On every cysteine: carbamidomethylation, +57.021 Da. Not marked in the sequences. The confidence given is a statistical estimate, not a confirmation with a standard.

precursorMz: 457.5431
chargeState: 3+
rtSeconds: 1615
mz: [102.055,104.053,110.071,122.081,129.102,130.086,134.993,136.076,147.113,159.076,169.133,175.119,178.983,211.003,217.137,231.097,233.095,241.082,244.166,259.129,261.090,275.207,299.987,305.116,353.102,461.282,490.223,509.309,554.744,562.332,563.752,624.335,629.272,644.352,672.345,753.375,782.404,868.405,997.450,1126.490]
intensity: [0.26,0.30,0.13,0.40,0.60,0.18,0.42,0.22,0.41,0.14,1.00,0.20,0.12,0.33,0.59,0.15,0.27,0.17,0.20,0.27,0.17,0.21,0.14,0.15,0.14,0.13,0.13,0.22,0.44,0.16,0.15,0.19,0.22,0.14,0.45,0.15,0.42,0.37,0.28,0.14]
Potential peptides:
  LMEEDEDAYKK (secure)
Formula: C58H91N13O23S
Mass error: +0.2 ppm
Explained intensity: 47%
Bond coverage: 9 of 10
Protein match: Large ribosomal subunit protein uL18 (RPL5, P46777)
Protein positions: 211-221
Order not shown by the fragments: A8-Y9
Marked peaks: 147.113 = y1 | 275.207 = y2 | 509.309 = y4 | 624.335 = y5 | 753.375 = y6 | 868.405 = y7 | 997.450 = y8 | 1126.490 = y9 | 563.752 = y9++ | 629.272 = y10++ | 129.102 = y1-H2O | 130.086 = y1-NH3 | 490.223 = y8-H2O++ | 554.744 = y9-H2O++ | 217.137 = a2 | 102.055 = imm E | 104.053 = imm M | 136.076 = imm Y

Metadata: Sample organism: Homo sapiens. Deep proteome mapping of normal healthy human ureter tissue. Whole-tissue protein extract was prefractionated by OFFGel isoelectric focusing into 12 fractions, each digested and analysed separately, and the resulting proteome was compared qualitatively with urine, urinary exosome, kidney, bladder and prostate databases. Recorded for this sample: run type: fraction series; material: ureter tissue; clinical group: healthy; extract: whole tissue protein extract, OFFGel isoelectric focusing prefractionation, tryptic digest; method: Q Exactive, 120 min reversed-phase gradient, DDA; fraction: OFFGel fraction 1. Fragmented using HCD.